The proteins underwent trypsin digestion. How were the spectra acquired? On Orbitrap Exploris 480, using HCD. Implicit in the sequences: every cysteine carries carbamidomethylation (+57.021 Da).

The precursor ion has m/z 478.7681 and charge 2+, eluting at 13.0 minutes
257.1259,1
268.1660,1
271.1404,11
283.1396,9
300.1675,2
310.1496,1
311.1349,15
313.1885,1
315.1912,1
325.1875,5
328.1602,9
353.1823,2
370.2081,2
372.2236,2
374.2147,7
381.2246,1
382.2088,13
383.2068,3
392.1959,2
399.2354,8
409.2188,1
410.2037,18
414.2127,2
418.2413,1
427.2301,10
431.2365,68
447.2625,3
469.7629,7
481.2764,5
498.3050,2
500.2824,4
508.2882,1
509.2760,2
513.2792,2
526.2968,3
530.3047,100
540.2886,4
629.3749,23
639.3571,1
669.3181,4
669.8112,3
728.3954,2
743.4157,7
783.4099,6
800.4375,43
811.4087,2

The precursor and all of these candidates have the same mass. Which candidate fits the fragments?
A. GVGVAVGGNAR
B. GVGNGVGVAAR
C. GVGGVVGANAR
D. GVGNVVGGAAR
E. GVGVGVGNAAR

Chosen: D (GVGNVVGGAAR).

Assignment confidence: very high
Marked peaks: y6 530.3047, y5 431.2365, y9 800.4375, y7 629.3749, b5-NH3 410.2037, b4-NH3 311.1349, int VGN 271.1404, b5 427.2301, b4 328.1602, a5 399.2354, y4 374.2147, parent-H2O(2+) 469.7629, y8 743.4157, y9-NH3 783.4099, b6 526.2968, b6-NH3 509.2760, y3-NH3 300.1675, int VGNV 370.2081, y5-NH3 414.2127, a6 498.3050, y6-NH3 513.2792, b5-H2O 409.2188, int GGAA 257.1259, y7(2+) 315.1912, int NVV 313.1885, b4-H2O 310.1496, b6-H2O 508.2882